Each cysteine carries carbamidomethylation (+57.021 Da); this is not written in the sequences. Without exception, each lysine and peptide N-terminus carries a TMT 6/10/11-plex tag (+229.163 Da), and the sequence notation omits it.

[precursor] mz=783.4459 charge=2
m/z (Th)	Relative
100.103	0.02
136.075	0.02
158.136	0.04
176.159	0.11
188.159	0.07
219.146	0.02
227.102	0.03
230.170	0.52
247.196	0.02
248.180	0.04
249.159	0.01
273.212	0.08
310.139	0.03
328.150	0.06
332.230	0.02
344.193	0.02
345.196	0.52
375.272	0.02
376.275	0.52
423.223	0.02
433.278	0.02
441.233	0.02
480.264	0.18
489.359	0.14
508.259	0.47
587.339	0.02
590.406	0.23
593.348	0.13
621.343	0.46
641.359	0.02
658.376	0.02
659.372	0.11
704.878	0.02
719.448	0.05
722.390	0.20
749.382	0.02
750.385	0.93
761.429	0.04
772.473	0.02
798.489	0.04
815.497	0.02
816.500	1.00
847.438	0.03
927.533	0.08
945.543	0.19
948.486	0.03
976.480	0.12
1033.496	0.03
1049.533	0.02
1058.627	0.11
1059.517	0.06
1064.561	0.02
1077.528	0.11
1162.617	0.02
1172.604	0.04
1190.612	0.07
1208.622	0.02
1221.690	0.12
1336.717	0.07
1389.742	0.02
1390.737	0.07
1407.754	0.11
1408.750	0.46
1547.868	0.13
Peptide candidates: {"DYLEPETIK": "99%"}
Chemical formula: C66[13C]8H118N12[15N]2O22; Error: +1.2 ppm; Explained intensity: 79%; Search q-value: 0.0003; Species: Nematostella vectensis; Precursor neutral mass: 1564.877 Da
Matched peaks: 136.075 -> Imm-Y | 227.102 -> internal EP | 230.170 -> tag ion | 310.139 -> internal PET-H2O | 328.150 -> internal PET | 345.196 -> b(1) | 376.275 -> y(1) | 441.233 -> internal PETI | 480.264 -> a(2) | 489.359 -> y(2) | 508.259 -> b(2) | 590.406 -> y(3) | 593.348 -> a(3) | 621.343 -> b(3) | 719.448 -> y(4) | 722.390 -> a(4) | 750.385 -> b(4) | 798.489 -> y(5)-H2O | 816.500 -> y(5) | 847.438 -> b(5) | 927.533 -> y(6)-H2O | 945.543 -> y(6) | 948.486 -> a(6) | 976.480 -> b(6) | 1049.533 -> a(7) | 1058.627 -> y(7) | 1059.517 -> b(7)-H2O | 1077.528 -> b(7) | 1162.617 -> a(8) | 1172.604 -> b(8)-H2O | 1190.612 -> b(8) | 1221.690 -> y(8)

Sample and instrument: Source organism: Nematostella vectensis. Conditions of this sample: material: decellularized mesoglea (extracellular matrix). Digestion: trypsin. Instrument used: Q Exactive.